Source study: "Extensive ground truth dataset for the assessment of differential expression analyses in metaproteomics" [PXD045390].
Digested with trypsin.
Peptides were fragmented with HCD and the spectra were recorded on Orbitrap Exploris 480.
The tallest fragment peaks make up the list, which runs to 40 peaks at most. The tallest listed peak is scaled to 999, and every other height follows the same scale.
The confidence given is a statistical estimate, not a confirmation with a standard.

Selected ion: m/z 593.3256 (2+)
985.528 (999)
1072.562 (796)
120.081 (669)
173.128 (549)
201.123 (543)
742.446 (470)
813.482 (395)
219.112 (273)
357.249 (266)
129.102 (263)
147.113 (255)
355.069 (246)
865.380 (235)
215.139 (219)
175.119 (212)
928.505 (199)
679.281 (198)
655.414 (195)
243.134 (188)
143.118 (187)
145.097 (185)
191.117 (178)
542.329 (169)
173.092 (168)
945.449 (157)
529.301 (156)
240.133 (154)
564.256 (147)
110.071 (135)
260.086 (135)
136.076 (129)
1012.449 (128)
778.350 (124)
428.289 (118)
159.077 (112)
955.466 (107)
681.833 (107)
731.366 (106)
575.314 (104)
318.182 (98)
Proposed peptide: LSGDASLNAPIK
Reliability: near certain, 99%
Mods: none | Monoisotopic mass: 1184.6401 Da | Error: -2.9 ppm | Share of listed intensity explained: 56% | Backbone bonds with an ion: 10 of 11 | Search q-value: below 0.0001
Interpreted peaks: 147.113 y1, 357.249 y3, 428.289 y4, 542.329 y5, 655.414 y6, 742.446 y7, 813.482 y8, 928.505 y9, 985.528 y10, 1072.562 y11, 201.123 b2, 129.102 y1-H2O, 240.133 b3-H2O, 173.128 a2, 159.077 internal AS, 260.086 internal SGD